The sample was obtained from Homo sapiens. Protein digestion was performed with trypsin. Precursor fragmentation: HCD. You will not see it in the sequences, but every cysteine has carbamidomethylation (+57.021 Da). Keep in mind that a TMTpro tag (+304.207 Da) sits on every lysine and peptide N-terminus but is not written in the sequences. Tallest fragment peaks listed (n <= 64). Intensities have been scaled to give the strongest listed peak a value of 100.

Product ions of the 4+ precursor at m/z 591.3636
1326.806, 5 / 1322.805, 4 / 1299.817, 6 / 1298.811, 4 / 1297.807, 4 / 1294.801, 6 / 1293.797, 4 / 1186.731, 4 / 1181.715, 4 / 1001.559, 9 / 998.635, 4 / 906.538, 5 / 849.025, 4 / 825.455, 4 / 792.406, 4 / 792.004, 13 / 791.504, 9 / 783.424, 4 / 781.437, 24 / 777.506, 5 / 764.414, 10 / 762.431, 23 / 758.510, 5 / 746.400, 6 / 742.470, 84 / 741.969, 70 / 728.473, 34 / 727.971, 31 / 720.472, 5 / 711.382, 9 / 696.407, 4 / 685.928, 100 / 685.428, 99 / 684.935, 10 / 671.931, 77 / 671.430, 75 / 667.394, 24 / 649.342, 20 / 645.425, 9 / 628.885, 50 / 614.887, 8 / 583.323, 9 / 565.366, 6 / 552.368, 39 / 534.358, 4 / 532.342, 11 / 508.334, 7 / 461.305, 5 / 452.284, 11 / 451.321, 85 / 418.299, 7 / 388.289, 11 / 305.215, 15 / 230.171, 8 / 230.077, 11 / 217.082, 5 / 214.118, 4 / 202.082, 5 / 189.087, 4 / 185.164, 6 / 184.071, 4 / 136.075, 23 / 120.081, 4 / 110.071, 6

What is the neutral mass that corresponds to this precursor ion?
2361.425 Da, obtained as 4 × (m/z − 1.00728).

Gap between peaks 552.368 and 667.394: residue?
Between the peaks lies a gap of 115.026, matching aspartate (D), for which the residue mass is 115.027.

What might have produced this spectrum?
LNILTRPSGILVNDTK
Est. probability: 99%

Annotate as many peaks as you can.
305.215: whole tag
418.299: b(1)
451.321: y(1)
508.334: b(6)++
532.342: b(2)
534.358: y(2)-H2O
552.368: y(2)
628.885: b(9)++
645.425: b(3)
667.394: y(3)
685.428: b(10)++
685.928: b(10)++ M+1
741.969: b(11)++
742.470: b(11)++ M+1
758.510: b(4)
764.414: y(4)-NH3
781.437: y(4)
791.504: b(12)++
792.004: b(12)++ M+1
998.635: b(6)-NH3
1181.715: precursor++

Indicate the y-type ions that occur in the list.
y1, y2, y3 and y4.

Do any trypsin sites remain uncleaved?
Missed cleavages: none.

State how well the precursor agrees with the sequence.
Theoretical m/z = 591.3633, thus error = +0.5 ppm.